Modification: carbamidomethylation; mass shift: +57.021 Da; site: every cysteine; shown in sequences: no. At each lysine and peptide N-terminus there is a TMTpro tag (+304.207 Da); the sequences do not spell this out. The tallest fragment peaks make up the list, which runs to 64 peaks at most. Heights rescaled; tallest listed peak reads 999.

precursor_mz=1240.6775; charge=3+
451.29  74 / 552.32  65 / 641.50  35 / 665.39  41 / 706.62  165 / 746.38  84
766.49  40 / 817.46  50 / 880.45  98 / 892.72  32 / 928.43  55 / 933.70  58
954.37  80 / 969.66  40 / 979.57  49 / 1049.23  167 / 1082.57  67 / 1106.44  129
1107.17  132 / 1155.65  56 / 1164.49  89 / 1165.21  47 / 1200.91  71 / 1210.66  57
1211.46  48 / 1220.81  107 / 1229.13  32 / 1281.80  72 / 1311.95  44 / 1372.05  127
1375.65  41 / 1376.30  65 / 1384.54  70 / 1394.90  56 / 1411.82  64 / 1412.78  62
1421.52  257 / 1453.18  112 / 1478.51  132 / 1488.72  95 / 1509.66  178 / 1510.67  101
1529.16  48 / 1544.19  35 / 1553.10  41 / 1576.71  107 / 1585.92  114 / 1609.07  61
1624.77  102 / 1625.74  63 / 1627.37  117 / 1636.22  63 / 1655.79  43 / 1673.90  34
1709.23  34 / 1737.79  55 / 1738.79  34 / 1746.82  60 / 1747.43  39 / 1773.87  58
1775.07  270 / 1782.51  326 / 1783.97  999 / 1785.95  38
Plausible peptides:
1. ALQEAHQQALDDLQAEEDKVNSLNK (99%)
Mods: only the fixed ones
Elemental formula: C141[13C]21H266N38[15N]6O54
Precursor mass error: +4.3 ppm
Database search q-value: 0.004
Protein match: Myosin-3 (MYH3, P11055)
Location: 999-1023
Organism: Homo sapiens
Precursor neutral mass: 3719.011 Da
Assignments:
451.29	y1
641.50	b9^2+
746.38	b4
817.46	b5
880.45	y18^3+
933.70	b14^2+
954.37	b6
1082.57	b7
1106.44	y14^2+
1155.65	b18^2+
1210.66	b8
1211.46	b8 isotope
1372.05	b19^2+
1421.52	b20^2+
1478.51	b21^2+
1509.66	b11
1510.67	b11 isotope
1624.77	b12
1625.74	b12 isotope
1737.79	b13
1738.79	b13 isotope
1783.97	y10

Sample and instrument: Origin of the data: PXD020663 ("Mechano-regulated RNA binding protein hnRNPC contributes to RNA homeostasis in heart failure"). The sample comes from Homo sapiens. Digested with trypsin. Fragmentation was carried out by CID, with Orbitrap Fusion Lumos as the instrument. MS2 resolution: low (0.5 m/z tolerance).